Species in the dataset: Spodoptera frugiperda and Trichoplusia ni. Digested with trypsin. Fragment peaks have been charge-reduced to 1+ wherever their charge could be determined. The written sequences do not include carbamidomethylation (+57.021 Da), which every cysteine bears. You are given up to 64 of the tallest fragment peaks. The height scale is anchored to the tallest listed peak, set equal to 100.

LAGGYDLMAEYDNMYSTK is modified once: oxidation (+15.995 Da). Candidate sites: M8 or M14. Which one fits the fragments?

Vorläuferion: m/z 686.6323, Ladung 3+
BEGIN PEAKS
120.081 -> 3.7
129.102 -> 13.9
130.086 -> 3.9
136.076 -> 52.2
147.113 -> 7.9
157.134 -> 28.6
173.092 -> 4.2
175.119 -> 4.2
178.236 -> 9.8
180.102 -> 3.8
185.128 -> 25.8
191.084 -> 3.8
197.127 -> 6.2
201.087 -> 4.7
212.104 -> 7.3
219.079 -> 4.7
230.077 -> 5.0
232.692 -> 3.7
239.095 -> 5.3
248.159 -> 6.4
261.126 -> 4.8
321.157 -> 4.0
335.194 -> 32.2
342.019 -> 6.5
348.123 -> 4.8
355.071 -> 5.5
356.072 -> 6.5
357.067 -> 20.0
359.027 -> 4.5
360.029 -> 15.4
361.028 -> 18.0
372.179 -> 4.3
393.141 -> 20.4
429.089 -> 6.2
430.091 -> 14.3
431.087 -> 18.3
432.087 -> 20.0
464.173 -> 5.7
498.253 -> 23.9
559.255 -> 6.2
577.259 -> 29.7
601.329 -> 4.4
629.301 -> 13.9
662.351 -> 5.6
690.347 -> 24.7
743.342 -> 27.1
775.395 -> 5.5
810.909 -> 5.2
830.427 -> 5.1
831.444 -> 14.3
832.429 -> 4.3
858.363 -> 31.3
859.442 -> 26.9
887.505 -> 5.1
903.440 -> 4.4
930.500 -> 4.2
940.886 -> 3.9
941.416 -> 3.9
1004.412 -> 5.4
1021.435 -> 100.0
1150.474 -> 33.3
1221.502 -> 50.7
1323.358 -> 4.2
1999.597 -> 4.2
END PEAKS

Looking at y8 at 1021.435, y9 at 1150.474 and y10 at 1221.502, the match is with M8, not with M14. Modification site M8, peptide LAGGYDLM[Oxidation]AEYDNMYSTK.

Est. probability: 99%
Interpreted peaks: y1 = 147.113; y2 = 248.159; y3 = 335.194; y4 = 498.253; y5 = 629.301; y6 = 743.342; y6++ = 372.179; y7 = 858.363; y8 = 1021.435; y9 = 1150.474; y10 = 1221.502; b2 = 185.128; b6 = 577.259; b7 = 690.347; y1-H2O = 129.102; y1-NH3 = 130.086; y8-NH3 = 1004.412; b6-H2O = 559.255; a2 = 157.134; a7 = 662.351; int(AE-CO) = 173.092; int(M[Oxidation]A-CO) = 191.084; int(AE) = 201.087; int(M[Oxidation]A) = 219.079; int(DN) = 230.077; int(LM[Oxidation]) = 261.126; int(M[Oxidation]AE) = 348.123; int(YDN) = 393.141; imm(Y) = 136.076